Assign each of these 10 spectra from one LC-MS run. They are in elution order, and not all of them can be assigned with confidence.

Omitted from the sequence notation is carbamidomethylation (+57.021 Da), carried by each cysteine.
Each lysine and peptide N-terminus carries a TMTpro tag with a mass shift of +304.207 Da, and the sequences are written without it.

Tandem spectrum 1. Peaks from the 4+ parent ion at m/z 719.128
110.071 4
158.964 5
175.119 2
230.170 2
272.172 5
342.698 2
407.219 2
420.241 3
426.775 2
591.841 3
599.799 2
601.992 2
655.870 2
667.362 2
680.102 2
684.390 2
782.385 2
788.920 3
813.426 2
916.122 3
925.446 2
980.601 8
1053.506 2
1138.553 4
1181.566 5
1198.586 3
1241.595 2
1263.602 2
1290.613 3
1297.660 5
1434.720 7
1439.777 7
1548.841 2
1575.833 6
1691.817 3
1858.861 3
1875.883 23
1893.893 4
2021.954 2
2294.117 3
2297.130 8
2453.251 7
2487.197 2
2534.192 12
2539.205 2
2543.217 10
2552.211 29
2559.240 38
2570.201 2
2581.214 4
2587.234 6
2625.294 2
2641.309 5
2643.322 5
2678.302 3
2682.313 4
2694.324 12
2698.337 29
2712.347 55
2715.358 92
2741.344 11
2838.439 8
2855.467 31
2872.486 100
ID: DKQW[+15.9949]QEHVQQEEQQRPR (fairly high, 90%)
Mods: oxidation on W4
Monoisotopic mass: 2872.4825 Da
Intensity explained: 18%
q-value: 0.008
Protein match: Intersectin-1 (Itsn1, Q9WVE9)
Species: Rattus norvegicus
Annotation: 1875.883 (y_14-H2O), 980.601 (b_3), 1439.777 (b_6), 1434.720 (y_11), 272.172 (y_2), 1297.660 (y_10), 1181.566 (y_9-NH3), 110.071 (Imm-H), 1893.893 (y_14), 1691.817 (y_13), 788.920 (b_7^2), 1198.586 (y_9), 420.241 (b_1), 591.841 (b_4^2), 407.219 (y_6^2), 782.385 (y_12^2), 813.426 (y_6), 175.119 (y_1), 599.799 (y_9^2), 2021.954 (y_15), 1053.506 (y_8-NH3), 426.775 (b_2^2), 684.390 (y_5), 667.362 (y_5-NH3), 601.992 (b_9^3), 342.698 (y_5^2), 655.870 (b_5^2), 925.446 (y_7-NH3)

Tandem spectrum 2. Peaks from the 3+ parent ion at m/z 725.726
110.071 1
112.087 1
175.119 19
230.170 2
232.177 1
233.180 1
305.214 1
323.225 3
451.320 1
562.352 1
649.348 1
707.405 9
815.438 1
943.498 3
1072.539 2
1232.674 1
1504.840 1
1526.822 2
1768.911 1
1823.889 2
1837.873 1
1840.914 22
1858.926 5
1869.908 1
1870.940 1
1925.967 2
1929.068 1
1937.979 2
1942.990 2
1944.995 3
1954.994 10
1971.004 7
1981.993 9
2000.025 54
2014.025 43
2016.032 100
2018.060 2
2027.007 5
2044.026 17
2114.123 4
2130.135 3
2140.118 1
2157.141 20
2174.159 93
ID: TNEKEQLQGLNDR and a sodium ion in place of a proton (+21.982 Da), position not fixed by the fragments (low, 40%) / anything else (low, 60%)
Annotation: 175.119 (y_1), 943.498 (y_8), 1072.539 (y_9), 305.214 (cleaved tag), 1504.840 (y_10), 815.438 (y_7), 1232.674 (b_5), 112.087 (Imm-R-NH3)

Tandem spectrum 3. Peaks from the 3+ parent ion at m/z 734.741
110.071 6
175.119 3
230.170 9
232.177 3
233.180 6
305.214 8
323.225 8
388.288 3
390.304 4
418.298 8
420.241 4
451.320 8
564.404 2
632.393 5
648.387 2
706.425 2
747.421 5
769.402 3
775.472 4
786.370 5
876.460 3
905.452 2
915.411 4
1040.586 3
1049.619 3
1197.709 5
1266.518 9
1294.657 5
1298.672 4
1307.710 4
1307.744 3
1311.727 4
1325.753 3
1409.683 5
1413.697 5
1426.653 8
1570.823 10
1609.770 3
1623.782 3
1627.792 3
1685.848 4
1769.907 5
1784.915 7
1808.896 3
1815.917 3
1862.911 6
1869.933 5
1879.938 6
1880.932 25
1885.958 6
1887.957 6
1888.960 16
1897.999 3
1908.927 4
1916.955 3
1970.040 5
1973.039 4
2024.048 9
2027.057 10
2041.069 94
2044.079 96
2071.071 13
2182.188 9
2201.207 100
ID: IVDDEEYEKK with a sodium ion in place of a proton (+21.982 Da) (unlocalised) (low, 40%) / anything else (low, 60%)
Annotation: 1570.823 (y_7), 305.214 (cleaved tag), 418.298 (b_1), 451.320 (y_1), 1784.915 (y_9), 747.421 (b_4), 632.393 (b_3), 1197.709 (y_4), 1685.848 (y_8), 390.304 (a_1), 876.460 (b_5)

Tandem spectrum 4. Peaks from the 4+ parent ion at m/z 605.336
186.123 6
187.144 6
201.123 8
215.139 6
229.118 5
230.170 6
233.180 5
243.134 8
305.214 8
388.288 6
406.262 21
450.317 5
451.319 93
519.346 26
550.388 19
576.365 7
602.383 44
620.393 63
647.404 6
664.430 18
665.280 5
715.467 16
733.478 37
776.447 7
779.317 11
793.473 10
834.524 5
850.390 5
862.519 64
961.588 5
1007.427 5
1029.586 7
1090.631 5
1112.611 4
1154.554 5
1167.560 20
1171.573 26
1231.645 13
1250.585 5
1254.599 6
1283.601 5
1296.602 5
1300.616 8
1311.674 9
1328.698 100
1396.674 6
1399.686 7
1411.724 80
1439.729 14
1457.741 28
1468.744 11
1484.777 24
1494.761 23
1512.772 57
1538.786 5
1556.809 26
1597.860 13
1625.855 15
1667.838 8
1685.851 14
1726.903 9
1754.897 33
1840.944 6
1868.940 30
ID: TITLEVEPSDTIENVK with a sodium ion in place of a proton (+21.982 Da); the site is not settled (fairly high, 90%)
Annotation: 1328.698 (y_9), 451.319 (y_1), 1411.724 (b_10), 862.519 (b_5), 620.393 (b_3), 1512.772 (b_11), 602.383 (b_3-H2O), 733.478 (b_4), 1754.897 (b_13), 1868.940 (b_14), 1457.741 (y_10), 519.346 (b_2), 1556.809 (y_11), 1484.777 (a_11), 1494.761 (b_11-H2O), 406.262 (b_1), 550.388 (y_2), 664.430 (y_3), 715.467 (b_4-H2O), 1625.855 (b_12), 1439.729 (y_10-H2O), 1685.851 (y_12), 1597.860 (a_12), 1231.645 (y_8), 793.473 (y_4), 1726.903 (a_13), 1311.674 (y_9-NH3), 1667.838 (y_12-H2O), 305.214 (cleaved tag), 243.134 (internal LE), 201.123 (internal EV-CO), 776.447 (y_4-NH3), 1840.944 (a_14), 187.144 (internal IT-CO), 647.404 (y_3-NH3), 215.139 (internal IT), 961.588 (b_6), 1090.631 (b_7), 1538.786 (y_11-H2O), 229.118 (internal EV), 834.524 (a_5)

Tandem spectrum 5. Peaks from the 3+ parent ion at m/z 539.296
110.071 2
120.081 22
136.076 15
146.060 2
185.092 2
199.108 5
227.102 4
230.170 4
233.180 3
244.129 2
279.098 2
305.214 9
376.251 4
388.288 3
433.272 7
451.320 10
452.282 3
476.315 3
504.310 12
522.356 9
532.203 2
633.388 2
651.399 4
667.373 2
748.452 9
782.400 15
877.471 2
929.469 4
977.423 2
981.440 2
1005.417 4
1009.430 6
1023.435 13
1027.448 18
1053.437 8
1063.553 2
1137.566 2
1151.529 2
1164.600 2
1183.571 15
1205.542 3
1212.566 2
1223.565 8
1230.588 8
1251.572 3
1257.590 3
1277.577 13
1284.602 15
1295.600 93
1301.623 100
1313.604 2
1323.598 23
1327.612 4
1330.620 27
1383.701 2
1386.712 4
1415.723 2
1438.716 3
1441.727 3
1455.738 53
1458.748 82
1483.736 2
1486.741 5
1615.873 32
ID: FTWFAGEK + a sodium ion in place of a proton (+21.982 Da) (site open) (very low, 30%) / anything else (medium, 70%)
Annotation: 1615.873 (prec), 120.081 (Imm-F), 451.320 (y_1), 305.214 (cleaved tag), 452.282 (b_1), 1164.600 (y_7), 1063.553 (y_6), 877.471 (y_5)

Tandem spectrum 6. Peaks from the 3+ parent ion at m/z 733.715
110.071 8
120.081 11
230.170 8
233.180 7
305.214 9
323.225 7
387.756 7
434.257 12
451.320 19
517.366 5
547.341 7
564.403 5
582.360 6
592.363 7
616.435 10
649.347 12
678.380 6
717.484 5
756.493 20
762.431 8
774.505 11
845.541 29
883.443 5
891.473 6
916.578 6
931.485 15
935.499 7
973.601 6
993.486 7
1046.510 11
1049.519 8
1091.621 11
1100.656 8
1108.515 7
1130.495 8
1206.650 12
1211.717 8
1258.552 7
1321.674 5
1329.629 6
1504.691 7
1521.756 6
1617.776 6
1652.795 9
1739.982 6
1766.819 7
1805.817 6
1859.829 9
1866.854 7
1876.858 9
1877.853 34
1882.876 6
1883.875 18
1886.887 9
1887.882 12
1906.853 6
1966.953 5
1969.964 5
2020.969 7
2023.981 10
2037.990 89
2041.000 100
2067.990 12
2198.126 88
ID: EIMAEDDQVFLMK, carrying a sodium ion in place of a proton (+21.982 Da) at an undetermined site (fairly high, 90%)
Protein match: Cytoplasmic dynein 1 light intermediate chain 1 (Dync1li1, Q9QXU8)
Species: Rattus norvegicus
Annotation: 451.320 (y_1), 1206.650 (y_7), 434.257 (b_1), 120.081 (Imm-F), 305.214 (cleaved tag), 1652.795 (y_11), 1130.495 (b_7), 1504.691 (b_10), 993.486 (b_6), 1258.552 (b_8), 547.341 (b_2), 678.380 (b_3), 1617.776 (b_11), 582.360 (y_2), 1521.756 (y_10), 1321.674 (y_8), 883.443 (y_12^2)

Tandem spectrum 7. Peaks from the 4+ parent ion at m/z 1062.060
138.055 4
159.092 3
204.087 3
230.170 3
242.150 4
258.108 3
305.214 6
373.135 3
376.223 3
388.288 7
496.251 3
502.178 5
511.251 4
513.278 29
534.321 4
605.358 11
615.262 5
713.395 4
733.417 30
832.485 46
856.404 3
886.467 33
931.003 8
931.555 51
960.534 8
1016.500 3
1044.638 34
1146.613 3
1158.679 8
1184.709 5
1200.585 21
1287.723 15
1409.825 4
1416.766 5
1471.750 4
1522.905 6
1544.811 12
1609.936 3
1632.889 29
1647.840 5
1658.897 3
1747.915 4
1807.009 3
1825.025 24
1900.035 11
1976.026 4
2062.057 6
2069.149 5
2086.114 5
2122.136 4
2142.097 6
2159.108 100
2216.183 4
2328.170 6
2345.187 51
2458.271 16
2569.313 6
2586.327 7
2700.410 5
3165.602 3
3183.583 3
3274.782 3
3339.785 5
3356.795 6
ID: TAGAQVVLNEQ[+0.9840]ELQLWPSDLDKPSSSESLPPGSR (fairly high, 95%)
Mods: deamidation on Q11
Monoisotopic mass: 4244.2098 Da
Intensity explained: 53%
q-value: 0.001
Protein match: 2',3'-cyclic-nucleotide 3'-phosphodiesterase (Cnp, P13233)
Species: Rattus norvegicus
Annotation: 931.555 (b_7), 832.485 (b_6), 1044.638 (b_8), 733.417 (b_5), 513.278 (y_5), 1632.889 (y_13), 1200.585 (y_12), 1287.723 (b_10), 605.358 (b_4), 1900.035 (b_15), 960.534 (internal PSDLDK), 1158.679 (b_9), 931.003 (y_15^2), 2142.097 (y_18-H2O), 2328.170 (y_19-H2O), 2569.313 (y_21-H2O), 305.214 (cleaved tag), 2086.114 (b_16), 2700.410 (y_22), 502.178 (internal NEQ[+0.9840]E), 1416.766 (b_11), 1976.026 (y_16), 1747.915 (y_14), 713.395 (y_7), 534.321 (b_3), 242.150 (internal LQ), 159.092 (Imm-W), 3183.583 (y_26-H2O), 373.135 (internal NEQ[+0.9840]), 496.251 (y_5-NH3), 1658.897 (b_13), 1016.500 (y_10)

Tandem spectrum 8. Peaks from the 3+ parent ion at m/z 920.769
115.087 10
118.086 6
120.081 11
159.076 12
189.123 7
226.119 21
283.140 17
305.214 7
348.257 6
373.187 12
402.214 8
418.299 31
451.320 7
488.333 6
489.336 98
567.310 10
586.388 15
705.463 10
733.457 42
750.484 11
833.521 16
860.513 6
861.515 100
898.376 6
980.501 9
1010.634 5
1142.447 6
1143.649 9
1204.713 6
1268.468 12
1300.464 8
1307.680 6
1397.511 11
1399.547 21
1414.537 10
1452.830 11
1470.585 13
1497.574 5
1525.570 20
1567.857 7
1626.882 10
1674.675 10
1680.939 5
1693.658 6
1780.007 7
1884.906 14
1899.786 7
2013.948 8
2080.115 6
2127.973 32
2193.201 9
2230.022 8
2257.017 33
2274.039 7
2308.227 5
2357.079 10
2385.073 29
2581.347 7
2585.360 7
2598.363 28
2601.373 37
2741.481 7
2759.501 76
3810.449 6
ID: LAPFQPQGFAGAEEDEDEQVSAV with a sodium ion in place of a proton (+21.982 Da); the site is not settled (fairly high, 90%)
Protein match: Rap guanine nucleotide exchange factor 2 (Rapgef2, F1M386)
Species: Rattus norvegicus
Annotation: 861.515 (b_5), 489.336 (b_2), 733.457 (b_4), 418.299 (b_1), 1399.547 (y_13), 283.140 (internal PQG), 833.521 (a_5), 586.388 (b_3), 1470.585 (y_14), 373.187 (internal PFQ), 120.081 (Imm-F), 1674.675 (y_16), 705.463 (a_4), 1143.649 (b_8), 189.123 (y_2), 1899.786 (y_18), 305.214 (cleaved tag), 118.086 (y_1), 1142.447 (y_10), 898.376 (y_8)

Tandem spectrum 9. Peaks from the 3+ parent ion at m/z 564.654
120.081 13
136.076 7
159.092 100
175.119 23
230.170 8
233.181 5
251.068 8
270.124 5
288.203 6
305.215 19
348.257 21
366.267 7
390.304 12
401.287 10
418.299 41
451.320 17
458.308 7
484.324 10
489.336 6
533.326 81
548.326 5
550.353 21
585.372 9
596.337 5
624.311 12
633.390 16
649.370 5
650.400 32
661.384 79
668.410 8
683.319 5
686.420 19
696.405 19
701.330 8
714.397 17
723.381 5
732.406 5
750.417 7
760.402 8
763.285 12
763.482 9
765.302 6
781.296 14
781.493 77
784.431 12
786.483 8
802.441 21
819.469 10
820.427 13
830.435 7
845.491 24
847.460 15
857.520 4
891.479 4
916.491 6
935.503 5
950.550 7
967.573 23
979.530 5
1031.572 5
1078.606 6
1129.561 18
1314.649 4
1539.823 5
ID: LDQWLT[-18.0106]TM[+15.9949]LLR (fairly high, 85%) / anything else (very low, 15%)
Mods: dehydration on T6 and oxidation on M8
Monoisotopic mass: 1690.9401 Da
Intensity explained: 60%
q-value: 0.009
Annotation: 159.092 (Imm-W), 533.326 (b_2), 661.384 (b_3), 781.493 (y_7-CH4SO), 418.299 (b_1), 845.491 (y_7), 175.119 (y_1), 967.573 (y_8-CH4SO), 305.215 (cleaved tag), 714.397 (y_6-H2O), 633.390 (a_3), 847.460 (b_4), 390.304 (a_1), 484.324 (y_4-CH4SO), 401.287 (y_3), 819.469 (a_4), 585.372 (y_5-CH4SO), 668.410 (y_6-CH4SO), 830.435 (b_4-NH3), 288.203 (y_2), 732.406 (y_6), 548.326 (y_4), 1031.572 (y_8), 649.370 (y_5)

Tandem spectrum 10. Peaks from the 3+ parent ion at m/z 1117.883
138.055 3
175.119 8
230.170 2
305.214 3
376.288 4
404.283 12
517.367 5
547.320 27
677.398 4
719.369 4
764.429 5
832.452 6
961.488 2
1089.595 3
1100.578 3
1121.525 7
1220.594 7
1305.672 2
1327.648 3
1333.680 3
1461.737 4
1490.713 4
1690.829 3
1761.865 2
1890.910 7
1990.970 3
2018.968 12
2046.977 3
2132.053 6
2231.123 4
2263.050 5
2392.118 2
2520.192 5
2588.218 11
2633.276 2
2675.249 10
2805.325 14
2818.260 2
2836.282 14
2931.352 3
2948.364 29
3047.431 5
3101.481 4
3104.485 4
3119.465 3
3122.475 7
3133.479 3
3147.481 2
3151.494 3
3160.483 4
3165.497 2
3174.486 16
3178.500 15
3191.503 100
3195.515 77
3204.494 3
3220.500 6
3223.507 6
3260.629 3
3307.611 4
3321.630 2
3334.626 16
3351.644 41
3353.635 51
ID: not identified

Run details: The material is from Rattus norvegicus. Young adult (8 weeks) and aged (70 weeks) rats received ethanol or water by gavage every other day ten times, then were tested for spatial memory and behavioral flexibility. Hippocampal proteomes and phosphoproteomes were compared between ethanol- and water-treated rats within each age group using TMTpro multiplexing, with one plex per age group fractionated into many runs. Experimental condition: material: hippocampus; time: aged (70 weeks old at start); tmt mix: ethanol gavage and water gavage rats; fraction: 20. The proteins were cleaved with trypsin. These spectra were measured on Q Exactive HF.